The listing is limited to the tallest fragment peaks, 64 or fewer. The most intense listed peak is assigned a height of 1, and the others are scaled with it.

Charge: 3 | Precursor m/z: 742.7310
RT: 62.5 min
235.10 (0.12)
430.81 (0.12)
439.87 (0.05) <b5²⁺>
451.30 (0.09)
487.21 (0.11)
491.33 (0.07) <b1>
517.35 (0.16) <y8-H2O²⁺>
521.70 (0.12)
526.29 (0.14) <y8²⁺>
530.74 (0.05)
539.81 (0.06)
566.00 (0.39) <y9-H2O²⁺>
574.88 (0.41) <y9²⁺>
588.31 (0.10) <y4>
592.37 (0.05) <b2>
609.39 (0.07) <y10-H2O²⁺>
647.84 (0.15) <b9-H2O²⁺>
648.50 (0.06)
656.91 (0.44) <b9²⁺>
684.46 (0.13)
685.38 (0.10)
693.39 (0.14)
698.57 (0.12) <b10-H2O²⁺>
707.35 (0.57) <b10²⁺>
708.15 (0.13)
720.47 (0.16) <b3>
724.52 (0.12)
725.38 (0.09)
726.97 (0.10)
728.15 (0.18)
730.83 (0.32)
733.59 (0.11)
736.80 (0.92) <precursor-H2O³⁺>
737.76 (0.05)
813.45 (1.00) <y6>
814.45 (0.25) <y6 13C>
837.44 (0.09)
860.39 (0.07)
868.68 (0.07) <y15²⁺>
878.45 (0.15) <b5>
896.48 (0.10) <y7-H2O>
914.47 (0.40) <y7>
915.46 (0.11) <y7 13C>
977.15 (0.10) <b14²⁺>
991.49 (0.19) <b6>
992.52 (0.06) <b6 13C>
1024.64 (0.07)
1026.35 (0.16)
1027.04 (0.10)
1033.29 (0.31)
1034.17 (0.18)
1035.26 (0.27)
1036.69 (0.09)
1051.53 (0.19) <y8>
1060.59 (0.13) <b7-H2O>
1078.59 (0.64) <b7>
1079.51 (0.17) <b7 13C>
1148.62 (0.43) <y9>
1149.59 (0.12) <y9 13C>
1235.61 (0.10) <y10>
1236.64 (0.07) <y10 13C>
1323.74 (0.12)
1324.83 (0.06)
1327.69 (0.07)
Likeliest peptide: [TMTpro]-WTQGTLSPHTPQWQVR
Chance of being right: 0.99
PTMs: a TMTpro tag on the N-terminus
Molecular formula: C95[13C]7H153N27[15N]2O27
Mass error: +2.0 ppm
Intensity explained: 68%
Bond coverage: 11 of 15
Organism: Homo sapiens
Measured neutral mass: 2225.171 Da
Peptide ends: one end was not made by the enzyme
Residues the ladder does not order: G4-T5, P11-Q12, W13-Q14, V15-R16

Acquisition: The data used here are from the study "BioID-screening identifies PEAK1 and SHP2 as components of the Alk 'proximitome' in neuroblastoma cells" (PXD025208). Species: Homo sapiens. The sample: strain: neuroblastoma cell line expressing inducible ALK-BirA*; material: cells; extract: streptavidin pull-down of biotinylated proteins. Enzymatic digestion was performed using trypsin. Run on Orbitrap Fusion Lumos, fragmented with CID. Fragments were measured at unit resolution, so match them within 0.5 m/z.